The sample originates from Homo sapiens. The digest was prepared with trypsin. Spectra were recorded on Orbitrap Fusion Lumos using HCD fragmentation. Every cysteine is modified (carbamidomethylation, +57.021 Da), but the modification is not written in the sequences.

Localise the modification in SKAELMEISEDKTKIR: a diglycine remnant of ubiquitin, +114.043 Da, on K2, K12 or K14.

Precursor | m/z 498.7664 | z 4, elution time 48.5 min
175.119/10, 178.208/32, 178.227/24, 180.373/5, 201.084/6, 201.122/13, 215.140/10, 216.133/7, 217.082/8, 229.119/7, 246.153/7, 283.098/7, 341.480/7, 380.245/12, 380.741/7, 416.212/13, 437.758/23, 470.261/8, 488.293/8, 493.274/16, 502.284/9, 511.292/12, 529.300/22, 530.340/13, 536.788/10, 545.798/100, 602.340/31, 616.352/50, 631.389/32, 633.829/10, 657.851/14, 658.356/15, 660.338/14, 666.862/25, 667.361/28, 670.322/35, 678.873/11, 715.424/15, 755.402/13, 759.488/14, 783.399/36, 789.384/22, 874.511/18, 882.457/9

The modified site is K14, giving SKAELMEISEDKTK(+114.04)IR. Compatible with y3 at 530.340 and y4 at 631.389: K14. Not compatible: K12. What is seen for y8(2+) at 545.798, y9(2+) at 602.340 and y4 at 631.389 fits K14 and does not fit K2.

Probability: 98%
Peaks accounted for: 175.119 y1, 530.340 y3, 631.389 y4, 759.488 y5, 380.245 y5(2+), 874.511 y6, 437.758 y6(2+), 502.284 y7(2+), 545.798 y8(2+), 602.340 y9(2+), 666.862 y10(2+), 216.133 b2, 416.212 b4, 529.300 b5, 660.338 b6, 789.384 b7, 493.274 y7-H2O(2+), 536.788 y8-H2O(2+), 657.851 y10-H2O(2+), 658.356 y10-NH3(2+), 511.292 b5-H2O, 201.122 internal IS, 217.082 internal SE, 667.361 y10(2+)+i